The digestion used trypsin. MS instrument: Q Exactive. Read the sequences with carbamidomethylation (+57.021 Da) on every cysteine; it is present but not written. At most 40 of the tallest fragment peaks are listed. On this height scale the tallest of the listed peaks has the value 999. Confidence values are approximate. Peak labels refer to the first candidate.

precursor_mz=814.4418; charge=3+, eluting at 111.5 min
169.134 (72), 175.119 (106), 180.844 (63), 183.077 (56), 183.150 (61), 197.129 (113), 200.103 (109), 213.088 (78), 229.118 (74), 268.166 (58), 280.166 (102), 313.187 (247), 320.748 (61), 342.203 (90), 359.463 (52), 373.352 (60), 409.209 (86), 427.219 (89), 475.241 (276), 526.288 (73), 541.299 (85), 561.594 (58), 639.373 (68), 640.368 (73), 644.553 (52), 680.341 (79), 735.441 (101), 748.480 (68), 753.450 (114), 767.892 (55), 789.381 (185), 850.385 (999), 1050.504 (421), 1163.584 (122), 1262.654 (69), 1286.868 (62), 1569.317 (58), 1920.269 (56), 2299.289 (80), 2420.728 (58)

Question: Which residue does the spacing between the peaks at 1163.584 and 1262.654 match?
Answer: Gap 99.070: valine (V), residue mass 99.068.

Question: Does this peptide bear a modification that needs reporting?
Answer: None to report.

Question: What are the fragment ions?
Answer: y1 +R at 175.119; y3 +YH at 475.241; y6 +PYD at 850.385; y8 +SI at 1050.504; y9 +L at 1163.584; y10 +V at 1262.654; b2 +QA at 200.103; b3 +L at 313.187; b5 +LD at 541.299; b7 +LV at 753.450; b2-NH3 at 183.077; b7-H2O at 735.441; internal VP-CO at 169.134; internal VP at 197.129; internal LD at 229.118; internal LLD at 342.203; internal PVTE at 427.219; internal PVTEV at 526.288; internal PVTEVL at 639.373

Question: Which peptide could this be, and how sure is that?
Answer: QALLDLVPVTEVLSIPYDYHR
Est. probability: 99%

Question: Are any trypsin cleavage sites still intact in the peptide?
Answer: The peptide contains none.

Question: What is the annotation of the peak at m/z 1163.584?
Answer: Peak m/z 1163.584 -> y9: the last 9 residues (LSIPYDYHR), charge 1+.

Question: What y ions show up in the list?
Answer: y1, y3, y6, y8, y9 and y10.